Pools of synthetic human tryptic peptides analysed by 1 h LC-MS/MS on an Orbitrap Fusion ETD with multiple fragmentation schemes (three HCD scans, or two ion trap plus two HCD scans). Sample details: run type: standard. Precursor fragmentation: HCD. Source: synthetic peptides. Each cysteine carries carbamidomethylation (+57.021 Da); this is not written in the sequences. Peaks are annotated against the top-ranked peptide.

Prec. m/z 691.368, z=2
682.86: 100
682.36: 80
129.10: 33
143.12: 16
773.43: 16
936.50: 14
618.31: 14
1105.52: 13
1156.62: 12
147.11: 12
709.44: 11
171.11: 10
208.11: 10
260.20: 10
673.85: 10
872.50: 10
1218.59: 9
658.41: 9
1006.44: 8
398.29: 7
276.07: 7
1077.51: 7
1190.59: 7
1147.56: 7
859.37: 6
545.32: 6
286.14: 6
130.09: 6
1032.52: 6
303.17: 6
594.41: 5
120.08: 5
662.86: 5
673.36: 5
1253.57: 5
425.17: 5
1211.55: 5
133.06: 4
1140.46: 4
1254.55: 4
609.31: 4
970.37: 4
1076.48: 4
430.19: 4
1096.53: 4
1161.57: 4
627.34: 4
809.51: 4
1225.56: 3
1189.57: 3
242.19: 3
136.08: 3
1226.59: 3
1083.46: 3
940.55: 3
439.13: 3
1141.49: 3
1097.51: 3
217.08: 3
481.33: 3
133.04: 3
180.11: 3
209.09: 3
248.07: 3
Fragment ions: 120.08: F immonium, 129.10: y1-H2O, 130.09: y1-NH3, 147.11: y1, 208.11: b2-H2O, 209.09: b2-NH3, 217.08: internal SE, 242.19: y2-H2O, 260.20: y2, 425.17: b4-NH3, 430.19: b7-NH3(2+), 609.31: b10-H2O(2+), 618.31: b10(2+), 627.34: y10(2+), 682.36: precursor-H2O(2+), 682.86: precursor-NH3(2+), 809.51: y6, 859.37: b7-NH3, 940.55: y7, 1006.44: b8-NH3, 1105.52: b9-NH3, 1156.62: y9, 1218.59: b10-NH3
Top candidate: QPSEMFRFVLK
Match probability: 99%
Modifications: none
Molecular formula: C64H100N16O16S
Monoisotopic mass: 1380.7224 Da
Matched intensity: 59%
Neutral mass: 1380.721 Da
Residues whose order the peaks leave open: S3-E4, F6-V9